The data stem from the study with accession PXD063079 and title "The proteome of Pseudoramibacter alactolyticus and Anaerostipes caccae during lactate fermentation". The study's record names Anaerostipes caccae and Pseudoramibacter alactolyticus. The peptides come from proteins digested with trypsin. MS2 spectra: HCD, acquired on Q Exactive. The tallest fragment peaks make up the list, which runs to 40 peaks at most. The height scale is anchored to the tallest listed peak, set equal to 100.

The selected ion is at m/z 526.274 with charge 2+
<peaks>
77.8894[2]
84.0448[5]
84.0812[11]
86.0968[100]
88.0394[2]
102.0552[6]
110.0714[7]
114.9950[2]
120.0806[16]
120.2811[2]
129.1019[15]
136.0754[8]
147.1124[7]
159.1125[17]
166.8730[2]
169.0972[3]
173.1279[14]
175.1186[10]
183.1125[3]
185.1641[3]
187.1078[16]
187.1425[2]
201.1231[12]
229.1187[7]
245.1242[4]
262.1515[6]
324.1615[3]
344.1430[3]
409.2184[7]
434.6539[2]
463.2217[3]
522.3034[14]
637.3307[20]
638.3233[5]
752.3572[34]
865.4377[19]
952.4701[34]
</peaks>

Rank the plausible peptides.
1) VSLDDLFSR	high, 99%

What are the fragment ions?
86.0968 = imm(L/I), 88.0394 = imm(D), 120.0806 = imm(F), 159.1125 = a2+, 169.0972 = b2-H2O+, 173.1279 = SL-CO internal, 175.1186 = y1+, 183.1125 = SL-H2O internal, 187.1078 = b2+, 201.1231 = SL internal, 229.1187 = LD internal, 245.1242 = y2-NH3+, 262.1515 = y2+, 344.1430 = LDD internal, 409.2184 = y3+, 463.2217 = DLFS internal, 522.3034 = y4+, 637.3307 = y5+, 752.3572 = y6+, 865.4377 = y7+, 952.4701 = y8+

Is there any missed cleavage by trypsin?
Count: 0.

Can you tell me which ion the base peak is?
The ion imm(L/I) gives the peak at m/z 86.0968; it corresponds to the immonium ion of leucine or isoleucine.

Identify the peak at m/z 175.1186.
At m/z 175.1186 the ion is y1+, which denotes the last residue (R), charge 1+.